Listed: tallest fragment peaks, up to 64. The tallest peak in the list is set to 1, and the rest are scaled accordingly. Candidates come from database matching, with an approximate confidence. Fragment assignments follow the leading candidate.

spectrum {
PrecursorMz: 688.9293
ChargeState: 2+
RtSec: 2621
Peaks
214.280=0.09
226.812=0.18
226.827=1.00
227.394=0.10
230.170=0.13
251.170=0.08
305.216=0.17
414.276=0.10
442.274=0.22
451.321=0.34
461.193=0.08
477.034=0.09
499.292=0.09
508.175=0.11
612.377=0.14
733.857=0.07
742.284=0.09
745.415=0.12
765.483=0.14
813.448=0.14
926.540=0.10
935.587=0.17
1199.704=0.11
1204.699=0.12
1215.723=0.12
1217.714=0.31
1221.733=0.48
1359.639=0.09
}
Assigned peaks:
* 305.22 = intact tag
* 414.28 = a1
* 442.27 = b1
* 451.32 = y1
* 499.29 = b2
* 612.38 = b3
* 765.48 = y4
* 813.45 = b5
* 926.54 = b6
* 935.59 = y6
Likeliest peptide: [TMTpro]-HGISNLK[TMTpro] (firm)
Mods: a TMTpro tag on the N-terminus and a TMTpro tag on K7; Chemical formula: C49[13C]14H107N13[15N]4O16; Calculated monoisotopic mass: 1375.8433 Da; Error: +0.6 ppm; Bonds covered: 5 of 6; Neutral mass: 1375.844 Da; Order not shown by the fragments: S4-N5

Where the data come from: Enzyme: trypsin. MS instrument: Orbitrap Fusion Lumos.